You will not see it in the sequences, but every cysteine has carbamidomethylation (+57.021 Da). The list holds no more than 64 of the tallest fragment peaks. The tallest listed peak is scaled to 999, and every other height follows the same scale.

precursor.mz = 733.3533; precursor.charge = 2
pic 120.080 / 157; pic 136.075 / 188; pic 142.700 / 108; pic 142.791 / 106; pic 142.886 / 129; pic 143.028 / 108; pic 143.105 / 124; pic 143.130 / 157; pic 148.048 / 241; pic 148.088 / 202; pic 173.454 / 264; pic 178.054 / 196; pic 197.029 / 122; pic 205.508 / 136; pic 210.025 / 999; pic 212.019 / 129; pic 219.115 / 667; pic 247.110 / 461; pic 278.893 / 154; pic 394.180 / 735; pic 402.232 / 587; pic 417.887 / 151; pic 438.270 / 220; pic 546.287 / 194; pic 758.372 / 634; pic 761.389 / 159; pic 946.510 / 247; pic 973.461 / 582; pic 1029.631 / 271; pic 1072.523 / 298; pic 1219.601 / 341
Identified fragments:
120.080 imm(F)
219.115 a2
247.110 b2
394.180 b3
402.232 y4
546.287 y6
758.372 y8
973.461 y10
1072.523 y11
1219.601 y12
Peptide candidates: {"M[+15.9949]VFVTNPDGSPASK": 0.90}
PTMs: oxidation on M1; Chemical formula: C63H100N16O22S; Calculated mass: 1464.6919 Da; Explained intensity: 51%; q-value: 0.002; Measured neutral mass: 1464.692 Da; Cleavage: one end was not made by the enzyme; Order taken from the database: M1-V2, T5-N6, P7-D8, G9-S10, P11-K14

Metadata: Proteins were cut into peptides with trypsin. Data were collected with HCD fragmentation on Orbitrap Fusion.